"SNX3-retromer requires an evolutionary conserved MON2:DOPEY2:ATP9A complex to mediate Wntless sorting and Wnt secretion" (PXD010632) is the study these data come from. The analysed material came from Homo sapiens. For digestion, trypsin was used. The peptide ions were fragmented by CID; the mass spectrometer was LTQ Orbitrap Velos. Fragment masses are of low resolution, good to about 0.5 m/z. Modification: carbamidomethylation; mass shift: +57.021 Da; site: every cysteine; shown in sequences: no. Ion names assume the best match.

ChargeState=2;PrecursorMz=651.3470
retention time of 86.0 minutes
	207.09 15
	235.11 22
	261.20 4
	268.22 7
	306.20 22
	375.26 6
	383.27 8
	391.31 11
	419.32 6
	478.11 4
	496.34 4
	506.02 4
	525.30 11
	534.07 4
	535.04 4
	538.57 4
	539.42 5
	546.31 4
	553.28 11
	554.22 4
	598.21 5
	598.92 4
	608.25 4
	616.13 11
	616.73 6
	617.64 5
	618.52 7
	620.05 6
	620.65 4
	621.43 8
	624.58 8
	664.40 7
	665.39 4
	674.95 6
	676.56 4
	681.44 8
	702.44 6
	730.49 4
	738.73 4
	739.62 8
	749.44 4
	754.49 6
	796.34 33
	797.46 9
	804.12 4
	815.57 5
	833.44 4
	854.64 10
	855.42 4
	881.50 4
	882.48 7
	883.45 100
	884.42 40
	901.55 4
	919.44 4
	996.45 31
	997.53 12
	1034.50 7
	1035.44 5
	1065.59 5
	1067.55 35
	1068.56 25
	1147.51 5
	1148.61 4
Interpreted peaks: y2 (268.22); y3 (383.27); y4 (496.34); y5 (553.28); y6 (681.44); y7 (796.34); y8 (883.45); y9 (996.45); y10 (1067.55); b2 (235.11); b3 (306.20); b4 (419.32); b6 (621.43); b7 (749.44); b9 (919.44); b10 (1034.50); b11 (1147.51); y6-NH3 (664.40); y10-H2O²⁺ (525.30); b9-H2O (901.55); a2 (207.09); a4 (391.31); y5+i (554.22); y6-NH3+i (665.39); y7+i (797.46); y8+i (884.42); y9+i (997.53); b10+i (1035.44); y10+i (1068.56); b11+i (1148.61)
Top candidate: YAALSDQGLDIK[+8.0142]
How sure: 99%
Other possibilities: none
Elemental formula: C51[13C]6H92N12[15N]2O20 | Calculated monoisotopic mass: 1300.6754 Da | Mass error: +3.1 ppm | Backbone bonds with an ion: 10 of 11 | From protein: Palladin (PALLD, Q8WX93) | Species: Homo sapiens | Observed mass: 1300.679 Da